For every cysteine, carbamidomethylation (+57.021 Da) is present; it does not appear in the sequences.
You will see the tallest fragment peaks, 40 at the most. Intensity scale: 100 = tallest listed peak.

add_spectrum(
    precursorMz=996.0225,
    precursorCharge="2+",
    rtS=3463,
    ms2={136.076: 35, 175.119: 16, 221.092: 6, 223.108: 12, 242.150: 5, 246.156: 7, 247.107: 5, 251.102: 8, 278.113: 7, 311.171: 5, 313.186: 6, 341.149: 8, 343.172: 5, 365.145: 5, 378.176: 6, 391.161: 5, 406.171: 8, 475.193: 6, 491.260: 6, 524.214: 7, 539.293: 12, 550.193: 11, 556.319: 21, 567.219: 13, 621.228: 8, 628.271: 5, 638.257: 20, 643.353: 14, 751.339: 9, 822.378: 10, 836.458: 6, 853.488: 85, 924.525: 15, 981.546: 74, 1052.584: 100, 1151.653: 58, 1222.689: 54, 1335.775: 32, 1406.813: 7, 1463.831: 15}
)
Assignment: SYGGYGALAVAGAPLSPVNAR, probability 99%
Modified residues: none
Molecular formula: C89H139N25O27
Explained intensity: 90%
Cleavages seen: 15 of 20
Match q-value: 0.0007
Species: Synechococcus elongatus
Observed mass: 1990.030 Da
Specificity: one end was not made by the enzyme
Residues the ladder does not order: S1-Y2, P14-L15, P17-N19
Labelled peaks: y11 1052.584, y8 853.488, y10 981.546, y12 1151.653, y13 1222.689, imm(Y) 136.076, y14 1335.775, y5 556.319, b7-H2O 638.257, y1 175.119, y9 924.525, y16 1463.831, y6 643.353, b6-H2O 567.219, y5-NH3 539.293, a2 223.108, b9-H2O 822.378, b8-H2O 751.339, b2 251.102, y2 246.156, y15 1406.813, internal YGG 278.113, y8-NH3 836.458, internal YG 221.092, internal GALA 313.186, internal GAL 242.150, y3-NH3 343.172, b4 365.145, internal PVN 311.171

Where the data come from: This sample is of Synechococcus elongatus PCC 7942 = FACHB-805 origin. Sample conditions: strain: PCC 7942; material: isolated thylakoid membranes; genotype: wild type; medium: BG11; treatment: growth light (40 µmol photons m-2 s-1); time: 14 days. enzyme=trypsin. Instrument: Q Exactive.